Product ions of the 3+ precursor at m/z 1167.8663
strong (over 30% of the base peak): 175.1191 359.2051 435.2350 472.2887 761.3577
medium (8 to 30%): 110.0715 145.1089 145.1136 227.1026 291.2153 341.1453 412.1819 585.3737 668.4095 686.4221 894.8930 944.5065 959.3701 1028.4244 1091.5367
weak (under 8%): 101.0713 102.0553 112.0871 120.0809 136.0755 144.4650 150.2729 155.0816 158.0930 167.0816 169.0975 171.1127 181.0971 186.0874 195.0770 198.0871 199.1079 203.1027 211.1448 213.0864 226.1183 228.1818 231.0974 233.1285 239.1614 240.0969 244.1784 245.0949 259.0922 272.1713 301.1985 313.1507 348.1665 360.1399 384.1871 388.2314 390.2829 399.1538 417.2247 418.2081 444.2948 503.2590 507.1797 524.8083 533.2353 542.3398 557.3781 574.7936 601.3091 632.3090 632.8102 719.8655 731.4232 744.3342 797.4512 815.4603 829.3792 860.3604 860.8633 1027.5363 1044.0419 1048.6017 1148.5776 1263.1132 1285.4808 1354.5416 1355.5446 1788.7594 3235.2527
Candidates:
1. (+144.10)-VDIITEEM(+15.99)PENALPS(+79.97)DEDDK(+144.10)DPNDPYR 0.90
Formula: C139[13C]6H226N35[15N]2O59PS
Error: +10.0 ppm
From protein: AP-3 complex subunit delta-1 (Ap3d1, O54774)
Protein positions: 770-796
Residues the ladder does not order: P9-D18, K20-D21, P22-D24, P25-Y26
Explained peaks: 102.0553 is Imm-E; 112.0871 is Imm-R-NH3; 136.0755 is Imm-Y; 145.1089 is cleaved tag; 158.0930 is y1-NH3; 175.1191 is y1; 186.0874 is internal-NA; 199.1079 is internal-PE-CO; 203.1027 is internal-TE-CO; 211.1448 is internal-LP; 213.0864 is internal-DP; 227.1026 is internal-PE; 231.0974 is internal-TE; 244.1784 is b1; 245.0949 is internal-M(+15.99)P; 259.0922 is internal-EE; 341.1453 is internal-PEN; 359.2051 is b2; 360.1399 is internal-TEE; 388.2314 is internal-DK(+144.10); 412.1819 is internal-PENA; 417.2247 is y3-H2O; 418.2081 is y3-NH3; 435.2350 is y3; 444.2948 is a3; 472.2887 is b3; 503.2590 is internal-DDK(+144.10); 507.1797 is internal-TEEM(+15.99); 533.2353 is y4-NH3; 557.3781 is a4; 574.7936 is y8++; 585.3737 is b4; 632.3090 is y9++; 632.8102 is y9++ 13C; 668.4095 is b5-H2O; 686.4221 is b5; 744.3342 is y6-NH3; 761.3577 is y6; 797.4512 is b6-H2O; 815.4603 is b6; 894.8930 is y14-H3PO4++; 944.5065 is b7; 1027.5363 is b8-CH4SO; 1091.5367 is b8; 1148.5776 is y8

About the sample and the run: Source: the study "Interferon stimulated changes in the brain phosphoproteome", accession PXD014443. The sample is from Mus musculus. Sample conditions: material: primary astrocytes; extract: singly phosphorylated peptides; fraction: 2. The protease here was trypsin. Spectrometer: Q Exactive.